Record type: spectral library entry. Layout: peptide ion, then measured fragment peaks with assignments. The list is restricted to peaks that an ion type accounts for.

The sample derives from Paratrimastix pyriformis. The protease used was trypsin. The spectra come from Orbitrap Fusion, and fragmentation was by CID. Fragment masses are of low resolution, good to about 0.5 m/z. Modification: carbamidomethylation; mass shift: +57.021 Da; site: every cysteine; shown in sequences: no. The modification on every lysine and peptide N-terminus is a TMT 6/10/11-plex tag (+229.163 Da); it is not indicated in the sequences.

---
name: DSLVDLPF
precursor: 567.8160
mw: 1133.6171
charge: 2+
MZ: [263.2, 376.2, 485.3, 491.1, 559.0, 644.4, 759.3, 872.5]
h: [66, 3, 9, 2, 6, 5, 4, 100]
annotation: ["y(2)", "y(3)", "b(7)^2+", "y(4)", "prec-H2O^2+", "b(4)", "b(5)", "b(6)"]
Match confidence: 0.99

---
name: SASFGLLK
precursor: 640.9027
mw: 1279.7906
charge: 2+
MZ: [376.3, 475.3, 476.2, 489.3, 622.4, 632.2, 659.4, 679.4, 774.4, 792.5, 806.5, 893.6, 905.6, 964.7]
h: [70, 69, 5, 7, 7, 100, 7, 5, 79, 7, 68, 5, 58, 5]
annotation: ["y(1)", "b(3)", "b(3) 13C", "y(2)", "b(4)", "prec-H2O^2+", "y(4)", "b(5)", "b(6)-H2O", "b(6)", "y(5)", "y(6)", "b(7)", "y(7)"]
Match confidence: 0.99

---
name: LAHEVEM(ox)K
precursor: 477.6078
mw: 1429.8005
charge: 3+
MZ: [262.3, 276.3, 326.8, 340.8, 376.5, 390.4, 414.4, 440.9, 454.9, 471.6, 523.3, 524.3, 528.3, 551.4, 552.4, 652.3, 680.4, 751.6, 779.4]
h: [10, 22, 20, 100, 61, 68, 12, 11, 53, 100, 31, 6, 12, 34, 9, 45, 17, 18, 7]
annotation: ["y(2)^2+", "b(3)^2+", "y(3)^2+", "b(4)^2+", "y(4)^2+ or y(1)", "b(5)^2+", "b(2)", "y(5)^2+", "b(6)^2+", "prec-H2O^3+", "y(2)", "y(2) 13C", "b(7)^2+", "b(3)", "b(3) 13C", "y(3)", "b(4)", "y(4)", "b(5)"]
Match confidence: 0.99

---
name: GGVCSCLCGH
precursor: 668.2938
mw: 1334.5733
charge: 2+
MZ: [213.2, 373.1, 443.3, 447.3, 486.2, 603.3, 659.4, 690.3, 733.3, 850.4, 893.3, 935.5, 963.6, 1032.5, 1095.5, 1123.6, 1180.6, 1181.6]
h: [14, 31, 15, 6, 10, 16, 56, 9, 13, 35, 9, 12, 74, 7, 9, 71, 100, 20]
annotation: ["y(2)", "y(3)", "b(3)", "y(7)^2+", "y(4)", "b(4)", "prec-H2O^2+", "b(5)", "y(6)", "b(6)", "y(7)", "a(7)", "b(7)", "y(9)-NH3", "a(8)", "b(8)", "b(9)", "b(9) 13C"]
Match confidence: 0.99